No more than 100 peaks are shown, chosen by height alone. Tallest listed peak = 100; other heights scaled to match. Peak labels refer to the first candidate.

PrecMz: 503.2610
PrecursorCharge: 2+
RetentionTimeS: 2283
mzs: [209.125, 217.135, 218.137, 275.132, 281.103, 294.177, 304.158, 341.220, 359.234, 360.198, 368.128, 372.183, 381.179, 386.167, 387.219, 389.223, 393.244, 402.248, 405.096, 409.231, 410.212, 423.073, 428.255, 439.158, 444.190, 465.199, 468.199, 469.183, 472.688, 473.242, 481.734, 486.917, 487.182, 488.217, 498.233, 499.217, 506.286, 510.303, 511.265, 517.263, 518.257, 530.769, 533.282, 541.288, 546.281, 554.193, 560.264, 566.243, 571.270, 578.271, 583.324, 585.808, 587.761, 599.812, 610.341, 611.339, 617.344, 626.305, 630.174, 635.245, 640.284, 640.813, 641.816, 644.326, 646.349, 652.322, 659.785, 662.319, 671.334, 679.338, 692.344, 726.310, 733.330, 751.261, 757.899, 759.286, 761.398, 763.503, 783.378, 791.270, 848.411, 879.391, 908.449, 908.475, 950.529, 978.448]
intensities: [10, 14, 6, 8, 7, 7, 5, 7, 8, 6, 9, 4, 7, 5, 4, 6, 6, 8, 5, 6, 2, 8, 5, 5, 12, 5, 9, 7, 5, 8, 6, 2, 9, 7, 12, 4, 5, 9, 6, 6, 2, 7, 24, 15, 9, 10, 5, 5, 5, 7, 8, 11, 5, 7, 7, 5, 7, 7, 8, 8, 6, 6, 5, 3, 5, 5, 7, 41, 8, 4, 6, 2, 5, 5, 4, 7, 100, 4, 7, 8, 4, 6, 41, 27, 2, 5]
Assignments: y3+ 402.248; y4+ 533.282; y5+ 662.319; y6+ 761.398; y7+ 908.475; b4+ 473.242; y5-H2O+ 644.326; a2+ 217.135; int(VEMQ) 488.217
Best candidate: PFVEMQVR
Reliability: firm
Competing matches: -
Modified residues: none
Monoisotopic mass: 1004.5113 Da
Mass error: -3.9 ppm
Bonds covered: 5 of 7
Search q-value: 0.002
Source protein: FtsZ-localized protein A (fzlA, A0A0H3CDY2)
Protein positions: 29-36
Measured neutral mass: 1004.507 Da
Cleavage: one end was not made by the enzyme
Stretches of unproven order: Q6-R8

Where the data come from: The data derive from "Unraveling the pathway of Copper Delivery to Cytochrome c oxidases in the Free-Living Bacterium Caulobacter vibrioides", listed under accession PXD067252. The biological source of the sample is Caulobacter vibrioides NA1000. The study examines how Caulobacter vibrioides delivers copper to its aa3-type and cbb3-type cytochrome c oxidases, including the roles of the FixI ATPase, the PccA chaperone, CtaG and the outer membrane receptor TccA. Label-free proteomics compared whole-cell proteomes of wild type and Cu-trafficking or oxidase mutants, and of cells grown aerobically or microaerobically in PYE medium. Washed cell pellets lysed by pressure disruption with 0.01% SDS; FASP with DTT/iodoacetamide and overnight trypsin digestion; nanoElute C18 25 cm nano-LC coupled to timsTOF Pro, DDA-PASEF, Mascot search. Conditions of this sample: strain: NA1000; material: whole cells. Proteolysis was carried out with trypsin. Mass spectrometer used: timsTOF Pro.